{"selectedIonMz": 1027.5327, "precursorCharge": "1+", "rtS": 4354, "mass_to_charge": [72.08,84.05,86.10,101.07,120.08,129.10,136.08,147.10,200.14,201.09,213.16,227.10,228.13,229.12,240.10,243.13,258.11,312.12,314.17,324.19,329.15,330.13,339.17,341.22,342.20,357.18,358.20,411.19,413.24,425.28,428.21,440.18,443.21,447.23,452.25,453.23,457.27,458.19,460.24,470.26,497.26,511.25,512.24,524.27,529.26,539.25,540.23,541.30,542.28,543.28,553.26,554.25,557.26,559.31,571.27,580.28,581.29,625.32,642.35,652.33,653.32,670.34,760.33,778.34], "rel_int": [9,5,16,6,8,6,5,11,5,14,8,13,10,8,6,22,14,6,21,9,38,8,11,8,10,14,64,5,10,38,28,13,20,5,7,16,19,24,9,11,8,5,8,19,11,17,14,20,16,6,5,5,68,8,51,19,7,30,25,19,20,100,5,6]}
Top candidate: IEAEQVPEL
Certainty: 99%
Competing matches: none
Formula: C45H74N10O17
Monoisotopic mass: 1026.5233 Da
Precursor error: +2.0 ppm
Bond coverage: 5 of 8
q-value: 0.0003
Source protein: Proteasome adapter and scaffold protein ECM29 (ECPAS, Q5VYK3)
Order not shown by the fragments: I1-E2, P7-L9
Fragment assignments: immonium V = 72.08, immonium E-H2O = 84.05, immonium L/I = 86.10, immonium Q = 101.07, b2 = 243.13, b3 = 314.17, internal-AEQ = 329.15, internal-EQV-H2O = 339.17, internal-EQV = 357.18, y3 = 358.20, internal-AEQV = 428.21, b4 = 443.21, y4 = 457.27, internal-EAEQ = 458.19, a5 = 543.28, b5-H2O = 553.26, b5-NH3 = 554.25, b5 = 571.27, a6 = 642.35, b6-H2O = 652.33, b6-NH3 = 653.32, b6 = 670.34

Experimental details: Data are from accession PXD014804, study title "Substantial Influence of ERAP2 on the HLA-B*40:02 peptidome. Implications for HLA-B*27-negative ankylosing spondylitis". The sample comes from Homo sapiens. Digestion: none; peptides measured without protease treatment. Run on Q Exactive, fragmented with HCD.